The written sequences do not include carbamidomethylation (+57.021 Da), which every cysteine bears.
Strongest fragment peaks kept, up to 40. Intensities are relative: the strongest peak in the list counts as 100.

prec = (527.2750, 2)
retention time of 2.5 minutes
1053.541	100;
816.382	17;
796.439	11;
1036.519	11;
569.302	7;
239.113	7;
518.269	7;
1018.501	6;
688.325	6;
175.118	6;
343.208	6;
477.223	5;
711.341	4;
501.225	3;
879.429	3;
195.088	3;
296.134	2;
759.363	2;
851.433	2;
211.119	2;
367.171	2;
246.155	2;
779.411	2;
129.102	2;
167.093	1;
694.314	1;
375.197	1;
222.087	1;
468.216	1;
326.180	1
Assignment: QEARPEPAR
Chance of being right: 99%
Lower-ranked matches: none close
Chemical formula: C43H72N16O15
Calculated monoisotopic mass: 1052.5363 Da
Mass error: -0.8 ppm
Share of listed intensity explained: 68%
Cleavages seen: 5 of 8
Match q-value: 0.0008
Neutral mass: 1052.535 Da
Order not fixed by the main ion series: Q1-E2, A3-R4, P5-E6
Fragment annotation:
m/z 175.12: y1
m/z 246.16: y2
m/z 326.18: y3-NH3
m/z 343.21: y3
m/z 468.22: b4-NH3
m/z 518.27: prec-H2O^2+
m/z 569.30: y5
m/z 694.31: b6-NH3
m/z 711.34: b6
m/z 779.41: y7-NH3
m/z 796.44: y7
m/z 851.43: a8
m/z 879.43: b8
m/z 1053.54: prec

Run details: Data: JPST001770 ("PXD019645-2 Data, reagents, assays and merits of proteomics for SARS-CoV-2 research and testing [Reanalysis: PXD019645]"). Digestion: trypsin. Measurements were performed with Orbitrap Fusion Lumos as the instrument.